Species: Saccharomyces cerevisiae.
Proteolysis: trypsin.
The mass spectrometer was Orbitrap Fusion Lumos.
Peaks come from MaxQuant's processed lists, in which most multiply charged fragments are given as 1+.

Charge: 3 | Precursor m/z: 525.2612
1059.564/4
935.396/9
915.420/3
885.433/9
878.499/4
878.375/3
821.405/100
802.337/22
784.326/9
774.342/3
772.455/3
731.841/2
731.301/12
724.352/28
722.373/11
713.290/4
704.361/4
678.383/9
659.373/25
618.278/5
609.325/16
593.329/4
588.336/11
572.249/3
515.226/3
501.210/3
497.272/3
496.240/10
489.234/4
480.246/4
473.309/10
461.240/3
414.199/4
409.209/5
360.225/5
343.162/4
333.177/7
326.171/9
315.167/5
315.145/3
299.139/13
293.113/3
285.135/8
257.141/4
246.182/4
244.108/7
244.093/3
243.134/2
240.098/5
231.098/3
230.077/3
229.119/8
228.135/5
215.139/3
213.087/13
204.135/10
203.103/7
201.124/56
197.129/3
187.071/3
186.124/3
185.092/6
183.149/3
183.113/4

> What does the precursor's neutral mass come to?
Neutral mass: 1572.762 Da; formula: (m/z − 1.00728) × 3.

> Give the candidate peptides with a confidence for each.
{"TEFHTDAIADLNVK": "strong"}

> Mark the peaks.
mz,ion
203.103,a2
213.087,b2-H2O
231.098,b2
246.182,y2
343.162,internal-DLN
360.225,y3
414.199,internal-ADLN
473.309,y4
501.210,internal-FHTD
515.226,b4
588.336,y5
659.373,y6
713.290,b6-H2O
731.301,b6
772.455,y7
774.342,a7
784.326,b7-H2O
802.337,b7
915.420,b8
1059.564,y10

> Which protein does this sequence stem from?
Glutamate--tRNA ligase, cytoplasmic (GUS1, P46655), residues 649 to 662.

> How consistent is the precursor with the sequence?
The calculated m/z equals 525.2667; accordingly, the error equals -10.5 ppm.

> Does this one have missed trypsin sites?
Zero missed sites.